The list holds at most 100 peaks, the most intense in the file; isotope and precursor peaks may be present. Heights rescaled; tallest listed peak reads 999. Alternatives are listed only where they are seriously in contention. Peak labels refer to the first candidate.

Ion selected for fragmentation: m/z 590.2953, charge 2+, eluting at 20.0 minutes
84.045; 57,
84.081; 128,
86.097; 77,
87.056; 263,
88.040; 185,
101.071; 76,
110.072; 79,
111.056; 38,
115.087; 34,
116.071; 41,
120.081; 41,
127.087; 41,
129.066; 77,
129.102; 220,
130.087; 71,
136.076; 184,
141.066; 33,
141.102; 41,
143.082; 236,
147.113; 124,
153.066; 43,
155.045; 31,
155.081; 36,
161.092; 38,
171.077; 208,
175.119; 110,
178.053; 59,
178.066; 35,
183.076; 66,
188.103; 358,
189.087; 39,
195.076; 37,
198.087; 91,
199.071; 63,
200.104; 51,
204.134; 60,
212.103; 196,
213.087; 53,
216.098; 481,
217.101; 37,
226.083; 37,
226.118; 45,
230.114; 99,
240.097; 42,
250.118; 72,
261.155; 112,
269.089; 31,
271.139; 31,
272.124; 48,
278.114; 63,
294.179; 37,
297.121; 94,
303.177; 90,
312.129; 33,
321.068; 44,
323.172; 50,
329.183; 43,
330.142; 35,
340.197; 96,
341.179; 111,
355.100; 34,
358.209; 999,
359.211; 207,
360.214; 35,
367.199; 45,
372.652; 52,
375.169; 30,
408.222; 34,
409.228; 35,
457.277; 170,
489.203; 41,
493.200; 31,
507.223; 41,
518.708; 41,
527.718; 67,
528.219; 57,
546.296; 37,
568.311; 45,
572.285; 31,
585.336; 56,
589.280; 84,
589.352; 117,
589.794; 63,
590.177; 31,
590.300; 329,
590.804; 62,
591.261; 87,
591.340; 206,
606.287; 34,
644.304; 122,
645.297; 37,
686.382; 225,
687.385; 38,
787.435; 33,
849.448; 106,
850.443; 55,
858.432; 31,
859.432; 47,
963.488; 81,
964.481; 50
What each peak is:
147.113: y1+
261.155: y2+
358.209: y3+
457.277: y4+
585.336: y5+
686.382: y6+
849.448: y7+
963.488: y8+
216.098: b2+
330.142: b3+
493.200: b4+
129.102: y1-H2O+
130.087: y1-NH3+
340.197: y3-H2O+
341.179: y3-NH3+
568.311: y5-NH3+
198.087: b2-H2O+
199.071: b2-NH3+
312.129: b3-H2O+
87.056: a1+
188.103: a2+
589.794: precursor++
212.103: int. PN
230.114: int. TQ
250.118: int. NY-CO
278.114: int. NY
329.183: int. TQV
507.223: int. NYTQ
84.045: immonium Q-NH3
84.081: immonium K-NH3
101.071: immonium Q
136.076: immonium Y
217.101: b2+ iso1
359.211: y3+ iso1
360.214: y3+ iso2
590.300: precursor++ iso1
590.804: precursor++ iso2
687.385: y6+ iso1
Possible identities:
#1 NTNYTQVPNK isolated at M+1	confident, 99%
Formula: C50H79N15O18
Theoretical neutral mass: 1177.5728 Da
Explained intensity: 59%
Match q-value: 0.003
Measured neutral mass: 1178.576 Da (M+1 peak)

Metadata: Cleavage enzyme: trypsin. Recorded with HCD fragmentation (instrument: Q Exactive).